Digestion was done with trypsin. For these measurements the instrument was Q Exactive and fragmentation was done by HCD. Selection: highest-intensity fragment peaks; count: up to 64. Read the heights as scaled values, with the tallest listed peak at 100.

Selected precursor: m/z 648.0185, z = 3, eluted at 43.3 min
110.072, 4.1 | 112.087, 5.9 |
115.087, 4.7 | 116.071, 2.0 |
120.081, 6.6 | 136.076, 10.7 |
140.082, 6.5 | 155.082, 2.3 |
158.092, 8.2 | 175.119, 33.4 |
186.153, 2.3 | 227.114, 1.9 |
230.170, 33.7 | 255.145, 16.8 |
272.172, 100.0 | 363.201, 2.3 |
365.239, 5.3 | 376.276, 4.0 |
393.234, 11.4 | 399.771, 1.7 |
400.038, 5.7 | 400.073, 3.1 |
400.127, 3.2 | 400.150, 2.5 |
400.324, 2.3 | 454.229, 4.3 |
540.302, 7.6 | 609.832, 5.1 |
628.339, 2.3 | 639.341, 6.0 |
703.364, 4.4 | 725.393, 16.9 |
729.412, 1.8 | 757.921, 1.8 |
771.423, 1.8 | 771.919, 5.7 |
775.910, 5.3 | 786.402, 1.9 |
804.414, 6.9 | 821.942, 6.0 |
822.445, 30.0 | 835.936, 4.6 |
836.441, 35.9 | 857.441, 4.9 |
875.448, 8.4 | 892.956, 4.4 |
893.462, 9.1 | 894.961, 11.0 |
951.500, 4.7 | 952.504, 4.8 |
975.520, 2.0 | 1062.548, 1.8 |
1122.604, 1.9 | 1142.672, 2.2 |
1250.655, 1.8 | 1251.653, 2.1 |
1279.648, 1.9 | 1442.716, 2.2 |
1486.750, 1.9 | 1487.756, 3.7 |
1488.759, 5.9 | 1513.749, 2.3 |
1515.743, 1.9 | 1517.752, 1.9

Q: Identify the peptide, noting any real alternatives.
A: [TMT6plex]-YFYTAVSRPGLGEPR, probability 0.99

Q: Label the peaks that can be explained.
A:
m/z 175.119: y1 +R
m/z 272.172: y2 +P
m/z 628.339: y6
m/z 725.393: y7 +P
m/z 363.201: y7^2
m/z 393.234: b1 +[TMT6plex]-Y
m/z 540.302: b2 +F
m/z 703.364: b3 +Y
m/z 804.414: b4 +T
m/z 875.448: b5 +A
m/z 771.423: b12^2
m/z 835.936: b13^2 +E
m/z 158.092: y1-17
m/z 255.145: y2-17
m/z 951.500: y9-17
m/z 786.402: b4-18
m/z 857.441: b5-18
m/z 365.239: a1
m/z 155.082: int(PG)
m/z 454.229: int(PGLGE)
m/z 112.087: immonium R-17
m/z 120.081: immonium F
m/z 136.076: immonium Y
m/z 230.170: intact tag
m/z 952.504: y9-17 13C